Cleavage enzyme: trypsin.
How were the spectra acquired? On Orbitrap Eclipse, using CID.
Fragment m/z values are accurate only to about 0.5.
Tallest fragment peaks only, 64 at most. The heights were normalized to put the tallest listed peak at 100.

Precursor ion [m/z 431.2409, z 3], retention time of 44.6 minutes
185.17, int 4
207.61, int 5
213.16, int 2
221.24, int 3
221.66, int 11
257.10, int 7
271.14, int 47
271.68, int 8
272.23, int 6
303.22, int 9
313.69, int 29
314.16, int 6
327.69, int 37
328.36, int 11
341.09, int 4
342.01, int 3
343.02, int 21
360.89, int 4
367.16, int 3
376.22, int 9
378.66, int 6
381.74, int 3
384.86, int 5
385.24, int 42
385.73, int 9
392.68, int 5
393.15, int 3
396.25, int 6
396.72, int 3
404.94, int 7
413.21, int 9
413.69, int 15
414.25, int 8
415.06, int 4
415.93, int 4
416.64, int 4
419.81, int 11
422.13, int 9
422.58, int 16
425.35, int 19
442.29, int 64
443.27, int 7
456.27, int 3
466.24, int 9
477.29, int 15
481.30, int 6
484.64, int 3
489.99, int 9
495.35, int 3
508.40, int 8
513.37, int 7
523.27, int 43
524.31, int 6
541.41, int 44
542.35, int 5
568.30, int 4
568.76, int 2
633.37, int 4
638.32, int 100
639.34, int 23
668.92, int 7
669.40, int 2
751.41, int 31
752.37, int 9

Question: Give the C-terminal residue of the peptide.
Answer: Arginine, symbol R.

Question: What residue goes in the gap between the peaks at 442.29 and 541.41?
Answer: Difference 99.12, in line with valine (V) (residue mass 99.07).

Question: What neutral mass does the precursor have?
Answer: First m/z − 1.00728, then × 3: 1290.701 Da.

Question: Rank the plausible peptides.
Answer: {"(tmtpro)-HVIDGYGAR": "confident, 99%"}

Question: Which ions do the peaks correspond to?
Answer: 303.22 is y3; 466.24 is y4; 523.27 is y5; 638.32 is y6; 751.41 is y7; 442.29 is b1; 221.66 is b1++; 541.41 is b2; 271.14 is b2++; 327.69 is b3++; 385.24 is b4++; 413.69 is b5++; 495.35 is b6++; 513.37 is a2; 376.22 is y7++ or b4-H2O++; 425.35 is prec-H2O+++; 443.27 is b1 iso1; 524.31 is y5 iso1; 542.35 is b2 iso1; 639.34 is y6 iso1; 752.37 is y7 iso1

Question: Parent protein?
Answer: DNA-binding response regulator, LuxR family (KY5_4506, A0A291QDG4), residues 138 to 146.

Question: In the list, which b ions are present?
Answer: b1, b2, b3, b4, b5 and b6.